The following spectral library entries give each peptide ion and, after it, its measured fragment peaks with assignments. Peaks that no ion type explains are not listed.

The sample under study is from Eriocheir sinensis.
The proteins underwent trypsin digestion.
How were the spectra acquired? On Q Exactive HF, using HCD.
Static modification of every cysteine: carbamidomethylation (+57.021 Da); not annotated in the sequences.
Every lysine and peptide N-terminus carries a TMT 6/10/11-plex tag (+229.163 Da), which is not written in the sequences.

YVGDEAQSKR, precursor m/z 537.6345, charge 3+
864.426 [73] [b(6)] 793.390 [307] [b(5)] 765.400 [70] [a(5)] 730.438 [69] [y(4)-17]
664.349 [630] [b(4)] 609.833 [180] [y(9)^2] 602.381 [147] [y(3)-17] 560.302 [180] [y(8)^2]
531.958 [78] [prec-17^3] 531.632 [113] [prec-18^3] 492.302 [212] [b(2)] 474.277 [978] [y(6)^2]
409.755 [520] [y(5)^2] 393.233 [281] [b(1)] 230.170 [999] [cleaved tag] 175.119 [742] [y(1)]
158.092 [181] [y(1)-17] 136.076 [69] [immonium Y] 112.087 [153] [immonium R-17] 102.055 [147] [immonium E]
101.071 [81] [immonium Q]
Estimated confidence: 99%